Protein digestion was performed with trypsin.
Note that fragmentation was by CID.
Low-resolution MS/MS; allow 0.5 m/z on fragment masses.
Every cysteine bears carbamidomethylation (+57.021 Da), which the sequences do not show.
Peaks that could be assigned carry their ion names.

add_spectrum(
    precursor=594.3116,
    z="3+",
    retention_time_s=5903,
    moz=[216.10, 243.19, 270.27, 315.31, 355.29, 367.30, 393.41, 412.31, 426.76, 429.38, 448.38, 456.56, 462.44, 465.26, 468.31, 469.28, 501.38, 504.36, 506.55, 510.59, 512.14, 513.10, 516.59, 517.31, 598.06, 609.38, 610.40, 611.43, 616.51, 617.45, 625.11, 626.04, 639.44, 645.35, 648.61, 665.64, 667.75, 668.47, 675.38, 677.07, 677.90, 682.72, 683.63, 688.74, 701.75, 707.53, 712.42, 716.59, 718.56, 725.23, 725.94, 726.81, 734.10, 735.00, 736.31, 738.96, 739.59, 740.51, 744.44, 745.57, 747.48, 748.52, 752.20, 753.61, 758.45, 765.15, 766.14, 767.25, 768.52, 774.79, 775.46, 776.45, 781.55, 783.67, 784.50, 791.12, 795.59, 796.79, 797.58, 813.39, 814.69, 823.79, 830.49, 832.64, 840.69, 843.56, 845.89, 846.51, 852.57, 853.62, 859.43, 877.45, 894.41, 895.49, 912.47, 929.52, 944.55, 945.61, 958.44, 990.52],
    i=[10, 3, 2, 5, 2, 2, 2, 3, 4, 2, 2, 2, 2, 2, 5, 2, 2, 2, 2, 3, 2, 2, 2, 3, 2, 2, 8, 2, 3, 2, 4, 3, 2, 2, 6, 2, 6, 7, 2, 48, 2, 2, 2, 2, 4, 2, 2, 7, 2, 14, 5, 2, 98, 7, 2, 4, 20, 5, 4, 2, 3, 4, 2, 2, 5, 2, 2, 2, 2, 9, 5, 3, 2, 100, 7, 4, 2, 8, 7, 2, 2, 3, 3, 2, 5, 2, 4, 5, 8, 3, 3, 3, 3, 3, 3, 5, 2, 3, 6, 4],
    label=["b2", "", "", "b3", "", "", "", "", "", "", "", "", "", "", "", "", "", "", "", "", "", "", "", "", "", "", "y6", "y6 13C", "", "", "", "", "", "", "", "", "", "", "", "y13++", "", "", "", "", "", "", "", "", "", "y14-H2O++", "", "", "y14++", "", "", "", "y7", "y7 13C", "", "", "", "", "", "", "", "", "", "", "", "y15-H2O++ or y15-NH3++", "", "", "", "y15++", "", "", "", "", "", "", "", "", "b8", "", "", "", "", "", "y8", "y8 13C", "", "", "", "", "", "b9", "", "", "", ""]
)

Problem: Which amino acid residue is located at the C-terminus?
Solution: Lysine, written K.

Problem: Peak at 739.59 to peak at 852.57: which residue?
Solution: Observed 112.98, residue mass 113.08, matched to leucine or isoleucine (L/I).

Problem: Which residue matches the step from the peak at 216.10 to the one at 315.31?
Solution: gap=99.21; residue=valine (V); residue mass=99.07

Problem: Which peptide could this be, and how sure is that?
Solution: TNVNGTENVLEAAIHAK
Assignment confidence: confident

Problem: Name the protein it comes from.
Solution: UDP-glucose 4-epimerase (capE, Q6MME2, Bdellovibrio bacteriovorus), residues 102 to 118.

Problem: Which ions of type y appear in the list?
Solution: y6, y7, y8, y13, y14 and y15.